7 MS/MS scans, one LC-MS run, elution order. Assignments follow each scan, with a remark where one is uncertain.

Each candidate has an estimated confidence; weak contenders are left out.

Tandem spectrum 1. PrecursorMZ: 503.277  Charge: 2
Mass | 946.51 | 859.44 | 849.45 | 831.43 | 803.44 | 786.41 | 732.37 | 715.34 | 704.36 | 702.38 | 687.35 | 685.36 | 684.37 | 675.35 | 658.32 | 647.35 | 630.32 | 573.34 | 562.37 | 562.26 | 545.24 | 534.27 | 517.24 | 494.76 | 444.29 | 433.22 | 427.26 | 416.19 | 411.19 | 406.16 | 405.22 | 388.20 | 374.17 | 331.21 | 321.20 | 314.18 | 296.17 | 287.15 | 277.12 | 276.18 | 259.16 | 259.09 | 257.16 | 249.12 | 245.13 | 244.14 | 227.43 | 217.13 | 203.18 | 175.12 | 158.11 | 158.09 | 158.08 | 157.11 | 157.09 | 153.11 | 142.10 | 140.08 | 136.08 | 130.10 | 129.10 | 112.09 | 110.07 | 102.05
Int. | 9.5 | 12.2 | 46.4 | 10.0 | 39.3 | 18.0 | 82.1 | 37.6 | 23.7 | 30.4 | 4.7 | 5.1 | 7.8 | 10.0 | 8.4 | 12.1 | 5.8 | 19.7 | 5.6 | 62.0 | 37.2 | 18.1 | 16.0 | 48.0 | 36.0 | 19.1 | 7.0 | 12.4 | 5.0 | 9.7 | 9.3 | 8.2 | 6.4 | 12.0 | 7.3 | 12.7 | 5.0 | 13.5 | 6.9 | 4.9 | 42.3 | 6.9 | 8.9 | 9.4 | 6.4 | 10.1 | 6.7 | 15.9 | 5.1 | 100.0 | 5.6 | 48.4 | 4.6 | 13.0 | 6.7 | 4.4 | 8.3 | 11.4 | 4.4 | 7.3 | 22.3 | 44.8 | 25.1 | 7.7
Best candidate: RFEELGVR, secure, 99%
Observed mass: 1004.539 Da
Stretches of unproven order: none
Assignments: 102.05: imm(E), 112.09: imm(R-17), 157.11: y1-18, 158.09: y1-17, 175.12: y1, 249.12: int FE-28, 257.16: y2-17, 259.09: int EE, 276.18: a2, 277.12: int FE, 287.15: b2-17, 314.18: y3-17, 331.21: y3, 405.22: a3, 406.16: int FEE, 416.19: b3-17, 427.26: y4-17, 433.22: b3, 444.29: y4, 494.76: precursor-17^2+, 534.27: a4, 545.24: b4-17, 562.26: b4, 573.34: y5, 647.35: a5, 658.32: b5-17, 675.35: b5, 684.37: y6-18, 702.38: y6, 715.34: b6-17, 732.37: b6, 803.44: a7, 831.43: b7, 849.45: y7

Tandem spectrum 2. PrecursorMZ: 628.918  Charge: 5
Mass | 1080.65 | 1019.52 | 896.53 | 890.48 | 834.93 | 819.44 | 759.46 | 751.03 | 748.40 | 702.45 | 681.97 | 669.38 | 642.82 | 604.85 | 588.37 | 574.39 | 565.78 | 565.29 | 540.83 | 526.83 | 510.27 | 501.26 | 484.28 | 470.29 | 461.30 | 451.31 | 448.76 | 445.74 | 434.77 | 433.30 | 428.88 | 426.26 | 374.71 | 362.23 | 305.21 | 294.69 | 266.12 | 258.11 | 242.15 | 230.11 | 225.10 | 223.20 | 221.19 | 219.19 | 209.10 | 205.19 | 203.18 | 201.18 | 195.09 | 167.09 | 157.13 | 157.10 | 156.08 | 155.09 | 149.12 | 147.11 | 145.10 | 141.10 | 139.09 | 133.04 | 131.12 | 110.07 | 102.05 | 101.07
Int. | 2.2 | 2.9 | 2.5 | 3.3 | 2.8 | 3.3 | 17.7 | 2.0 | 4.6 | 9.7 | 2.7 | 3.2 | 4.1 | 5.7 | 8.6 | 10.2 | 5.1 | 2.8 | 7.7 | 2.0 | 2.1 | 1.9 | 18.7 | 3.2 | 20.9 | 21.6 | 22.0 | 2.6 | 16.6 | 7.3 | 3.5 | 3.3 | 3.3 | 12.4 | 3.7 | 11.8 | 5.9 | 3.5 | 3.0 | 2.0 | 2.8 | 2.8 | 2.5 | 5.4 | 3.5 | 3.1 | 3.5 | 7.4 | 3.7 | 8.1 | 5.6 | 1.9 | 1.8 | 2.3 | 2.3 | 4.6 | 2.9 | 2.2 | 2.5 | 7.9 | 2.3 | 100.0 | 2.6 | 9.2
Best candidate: (itraq8)-GVLQGHAIQETDDTSHQEAAC(cam)HK(itraq8), secure, 99%
Observed mass: 3139.554 Da
Stretches of unproven order: T11-D13, T14-S15, H16-Q17
Assignments: 101.07: imm(Q), 102.05: imm(E), 110.07: imm(H), 133.04: imm(C(cam)), 209.10: int HA, 225.10: int SH, 230.11: int QE-28, 242.15: int LQ, 258.11: int QE, 266.12: int HQ, 294.69: y2^2+, 305.21: cleaved tag, 362.23: b1, 374.71: y3^2+, 428.88: y8^3+, 433.30: a2, 445.74: y5^2+, 448.76: b6^2+, 451.31: y1, 461.30: b2, 484.28: b7^2+, 501.26: y6-18^2+, 510.27: y6^2+, 540.83: b8^2+, 565.29: y7-18^2+, 565.78: y7-17^2+, 574.39: b3, 588.37: y2, 604.85: b9^2+, 642.82: y8^2+, 669.38: b10^2+, 702.45: b4, 748.40: y3, 751.03: b18^3+, 759.46: b5, 819.44: y4, 834.93: b13^2+, 890.48: y5, 896.53: b6, 1019.52: y6, 1080.65: b8

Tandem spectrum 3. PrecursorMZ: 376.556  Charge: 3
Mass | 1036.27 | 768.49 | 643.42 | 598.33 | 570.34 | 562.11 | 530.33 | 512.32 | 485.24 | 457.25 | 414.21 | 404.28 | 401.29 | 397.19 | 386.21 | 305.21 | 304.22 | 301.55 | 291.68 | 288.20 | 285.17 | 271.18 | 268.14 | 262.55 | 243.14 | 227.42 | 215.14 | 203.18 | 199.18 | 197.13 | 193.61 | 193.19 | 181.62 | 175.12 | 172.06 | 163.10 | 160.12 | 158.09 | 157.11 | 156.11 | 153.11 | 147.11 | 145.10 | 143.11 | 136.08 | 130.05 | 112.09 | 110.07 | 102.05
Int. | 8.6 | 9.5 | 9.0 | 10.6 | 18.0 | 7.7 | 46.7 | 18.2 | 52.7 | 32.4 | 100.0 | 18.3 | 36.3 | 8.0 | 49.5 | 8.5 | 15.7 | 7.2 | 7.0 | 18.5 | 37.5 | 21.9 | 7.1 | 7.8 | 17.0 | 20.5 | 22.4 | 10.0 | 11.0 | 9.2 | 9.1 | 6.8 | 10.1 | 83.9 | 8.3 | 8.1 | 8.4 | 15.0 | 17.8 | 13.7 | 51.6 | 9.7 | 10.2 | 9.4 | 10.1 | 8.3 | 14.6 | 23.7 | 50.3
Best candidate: RQEALELIR, secure, 99%
Observed mass: 1126.646 Da
Stretches of unproven order: R1-Q2
Assignments: 102.05: imm(E), 112.09: imm(R-17), 157.11: y1-18, 158.09: y1-17, 175.12: y1, 215.14: int LE-28, 243.14: int LE, 268.14: b2-17, 271.18: y2-17, 285.17: b2, 288.20: y2, 386.21: a3, 397.19: b3-17, 401.29: y3, 414.21: b3, 457.25: a4, 485.24: b4, 512.32: y4-18, 530.33: y4, 570.34: a5, 598.33: b5, 643.42: y5

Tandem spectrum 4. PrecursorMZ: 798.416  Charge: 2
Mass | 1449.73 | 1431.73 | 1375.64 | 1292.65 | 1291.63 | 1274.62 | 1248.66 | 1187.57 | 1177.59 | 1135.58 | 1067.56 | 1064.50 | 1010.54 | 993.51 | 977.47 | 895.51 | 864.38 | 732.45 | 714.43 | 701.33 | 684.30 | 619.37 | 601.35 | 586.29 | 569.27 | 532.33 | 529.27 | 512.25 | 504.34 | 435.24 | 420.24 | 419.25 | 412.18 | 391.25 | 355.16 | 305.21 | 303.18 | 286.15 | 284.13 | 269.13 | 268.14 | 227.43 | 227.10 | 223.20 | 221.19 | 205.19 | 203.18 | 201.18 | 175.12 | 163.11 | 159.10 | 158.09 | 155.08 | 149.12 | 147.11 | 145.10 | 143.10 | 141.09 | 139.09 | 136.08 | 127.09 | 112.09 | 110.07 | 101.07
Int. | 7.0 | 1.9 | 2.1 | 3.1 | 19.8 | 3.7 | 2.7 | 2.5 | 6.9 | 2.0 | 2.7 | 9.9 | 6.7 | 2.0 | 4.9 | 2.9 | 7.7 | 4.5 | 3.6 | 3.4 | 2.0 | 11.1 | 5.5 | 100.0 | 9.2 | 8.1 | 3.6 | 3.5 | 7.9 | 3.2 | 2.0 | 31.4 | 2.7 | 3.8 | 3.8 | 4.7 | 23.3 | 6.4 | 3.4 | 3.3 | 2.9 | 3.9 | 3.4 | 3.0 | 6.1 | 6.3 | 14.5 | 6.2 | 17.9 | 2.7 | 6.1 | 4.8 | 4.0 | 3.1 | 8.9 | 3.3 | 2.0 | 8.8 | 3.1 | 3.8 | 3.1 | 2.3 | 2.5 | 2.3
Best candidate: not identified
Observed mass: 1594.817 Da

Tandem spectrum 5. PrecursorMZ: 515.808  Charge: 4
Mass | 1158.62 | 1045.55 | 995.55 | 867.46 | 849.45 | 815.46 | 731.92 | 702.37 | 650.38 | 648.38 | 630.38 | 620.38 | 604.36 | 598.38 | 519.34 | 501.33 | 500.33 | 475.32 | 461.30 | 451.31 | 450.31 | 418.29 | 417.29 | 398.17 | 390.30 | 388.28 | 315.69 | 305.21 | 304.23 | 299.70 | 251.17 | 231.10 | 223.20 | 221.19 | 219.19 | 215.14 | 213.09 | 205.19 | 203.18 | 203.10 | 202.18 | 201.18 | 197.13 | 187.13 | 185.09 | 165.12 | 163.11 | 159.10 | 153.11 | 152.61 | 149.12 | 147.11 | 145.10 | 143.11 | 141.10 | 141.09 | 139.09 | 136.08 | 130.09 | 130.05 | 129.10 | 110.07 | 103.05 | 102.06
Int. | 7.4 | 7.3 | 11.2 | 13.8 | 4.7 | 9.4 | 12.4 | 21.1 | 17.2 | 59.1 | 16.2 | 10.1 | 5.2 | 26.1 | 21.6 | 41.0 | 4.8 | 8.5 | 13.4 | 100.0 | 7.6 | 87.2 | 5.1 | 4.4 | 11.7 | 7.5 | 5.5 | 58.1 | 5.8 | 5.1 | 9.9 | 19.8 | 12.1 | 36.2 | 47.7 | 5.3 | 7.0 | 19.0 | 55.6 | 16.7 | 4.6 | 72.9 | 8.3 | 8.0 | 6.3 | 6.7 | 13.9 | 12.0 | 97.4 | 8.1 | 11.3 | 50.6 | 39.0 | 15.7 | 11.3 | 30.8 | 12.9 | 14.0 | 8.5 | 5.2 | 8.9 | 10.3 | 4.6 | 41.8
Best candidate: (itraq8)-ITEIK(itraq8)D(-h2o)GDFK(itraq8), uncertain, 55%; else (itraq8)-ITEIK(itraq8)DGD(-h2o)FK(itraq8), outside chance, 35%
The peaks do not settle the modification site.
Observed mass: 2059.203 Da
Assignments (first sequence): 102.06: imm(E), 299.70: y2^2+, 305.21: cleaved tag, 390.30: a1, 418.29: b1, 451.31: y1, 501.33: b2-18, 519.34: b2, 598.38: y2, 620.38: a3, 630.38: b3-18, 648.38: b3, 650.38: y6^2+, 702.37: int K(itraq8)D(-h2o)GD, 731.92: b8^2+, 867.46: y5

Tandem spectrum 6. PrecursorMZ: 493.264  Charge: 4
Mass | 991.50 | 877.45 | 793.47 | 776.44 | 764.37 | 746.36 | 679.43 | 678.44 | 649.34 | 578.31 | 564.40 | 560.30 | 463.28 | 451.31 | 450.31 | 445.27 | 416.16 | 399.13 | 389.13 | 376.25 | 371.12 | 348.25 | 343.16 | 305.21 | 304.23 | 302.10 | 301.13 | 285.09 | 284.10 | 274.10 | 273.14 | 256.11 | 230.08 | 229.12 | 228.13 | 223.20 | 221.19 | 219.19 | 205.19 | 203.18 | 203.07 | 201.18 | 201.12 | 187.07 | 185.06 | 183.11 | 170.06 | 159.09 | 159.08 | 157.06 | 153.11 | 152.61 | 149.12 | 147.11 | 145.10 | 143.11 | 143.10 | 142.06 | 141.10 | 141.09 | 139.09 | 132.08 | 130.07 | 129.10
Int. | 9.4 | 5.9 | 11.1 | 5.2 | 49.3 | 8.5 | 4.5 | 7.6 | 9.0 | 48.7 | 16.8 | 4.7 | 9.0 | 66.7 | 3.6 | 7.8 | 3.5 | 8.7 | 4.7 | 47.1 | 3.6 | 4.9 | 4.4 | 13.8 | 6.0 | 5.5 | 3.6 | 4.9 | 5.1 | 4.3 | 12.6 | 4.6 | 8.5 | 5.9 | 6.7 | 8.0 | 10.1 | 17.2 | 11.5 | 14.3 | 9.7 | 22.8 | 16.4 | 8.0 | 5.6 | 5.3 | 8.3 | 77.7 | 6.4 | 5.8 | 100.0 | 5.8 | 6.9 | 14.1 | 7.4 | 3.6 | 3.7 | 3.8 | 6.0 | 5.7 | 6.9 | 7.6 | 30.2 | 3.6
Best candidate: (itraq8)-ASDADLNWN(deam)NLK(itraq8), favoured, 65%; else (itraq8)-ASDADLNWNN(deam)LK(itraq8), outside chance, 25%
Observed mass: 1969.027 Da
Assignments (first sequence): 159.08: int DA-28, 159.09: imm(W), 185.06: int SD-18, 187.07: int DA, 201.12: int DL-28, 203.07: int SD, 228.13: int LN, 229.12: int DL, 230.08: int N(deam)N, 273.14: int NW-28, 274.10: int SDA, 301.13: int NW, 302.10: int DAD, 305.21: cleaved tag, 343.16: int DLN, 348.25: a1, 376.25: b1, 389.13: int SDAD, 416.16: int NWN(deam), 445.27: b2-18, 451.31: y1, 463.28: b2, 560.30: b3-18, 564.40: y2, 578.31: b3, 649.34: b4, 678.44: y3, 746.36: b5-18, 764.37: b5, 776.44: y4-17, 793.47: y4, 877.45: b6, 991.50: b7

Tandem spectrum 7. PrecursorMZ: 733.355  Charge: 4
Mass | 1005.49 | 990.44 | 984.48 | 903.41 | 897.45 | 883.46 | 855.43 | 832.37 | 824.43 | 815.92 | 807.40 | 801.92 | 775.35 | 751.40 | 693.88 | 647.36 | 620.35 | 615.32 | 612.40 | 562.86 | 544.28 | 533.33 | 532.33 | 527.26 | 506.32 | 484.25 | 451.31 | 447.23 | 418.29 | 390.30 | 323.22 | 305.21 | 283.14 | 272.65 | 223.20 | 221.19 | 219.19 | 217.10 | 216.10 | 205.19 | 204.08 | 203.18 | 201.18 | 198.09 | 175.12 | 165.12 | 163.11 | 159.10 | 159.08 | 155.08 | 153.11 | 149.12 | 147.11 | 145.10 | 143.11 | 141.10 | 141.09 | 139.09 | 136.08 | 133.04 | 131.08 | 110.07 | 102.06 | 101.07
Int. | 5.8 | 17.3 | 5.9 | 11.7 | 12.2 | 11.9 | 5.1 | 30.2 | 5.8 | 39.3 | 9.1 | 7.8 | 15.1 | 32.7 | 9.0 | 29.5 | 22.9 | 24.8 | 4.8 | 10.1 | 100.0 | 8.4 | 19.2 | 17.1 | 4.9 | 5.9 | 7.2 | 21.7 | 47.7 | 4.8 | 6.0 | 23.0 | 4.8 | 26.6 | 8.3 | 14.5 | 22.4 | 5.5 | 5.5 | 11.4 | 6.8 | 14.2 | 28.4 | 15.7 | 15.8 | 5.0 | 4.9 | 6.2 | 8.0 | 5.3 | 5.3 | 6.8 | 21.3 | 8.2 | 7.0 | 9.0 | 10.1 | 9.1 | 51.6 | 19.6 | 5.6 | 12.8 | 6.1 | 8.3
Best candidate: (itraq8)-INN(deam)C(cam)K(itraq8)FDEYFSAGC(cam)APGSQR, favoured, 65%; else (itraq8)-IN(deam)NC(cam)K(itraq8)FDEYFSAGC(cam)APGSQR, outside chance, 30%
The peaks do not settle the modification site.
Observed mass: 2929.391 Da
Assignments (first sequence): 101.07: imm(Q), 102.06: imm(E), 131.08: int SA-28, 133.04: imm(C(cam)), 136.08: imm(Y), 155.08: int PG, 159.08: int SA, 175.12: y1, 198.09: int SQ-18, 216.10: int SQ, 272.65: y5^2+, 390.30: a1, 418.29: b1, 447.23: y4, 527.26: y5-17, 532.33: b2, 544.28: y5, 615.32: y6, 620.35: b5^2+, 647.36: b3, 693.88: b6^2+, 751.40: b7^2+, 775.35: y7, 807.40: b4, 815.92: b8^2+, 832.37: y8, 855.43: int N(deam)C(cam)K(itraq8)F, 897.45: b9^2+, 903.41: y9, 990.44: y10, 1005.49: b11-18^2+

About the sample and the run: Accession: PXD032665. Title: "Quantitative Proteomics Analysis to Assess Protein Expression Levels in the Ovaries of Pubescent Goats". Species of origin: Capra hircus. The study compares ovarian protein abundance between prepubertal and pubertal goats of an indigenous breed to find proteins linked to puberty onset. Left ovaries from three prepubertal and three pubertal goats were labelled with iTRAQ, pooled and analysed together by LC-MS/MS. Sample details: strain: Anhui white goat; material: ovary; itraq mix: prepubertal and pubertal ovaries. Digestion protease: trypsin. Acquisition was done on Q Exactive HF.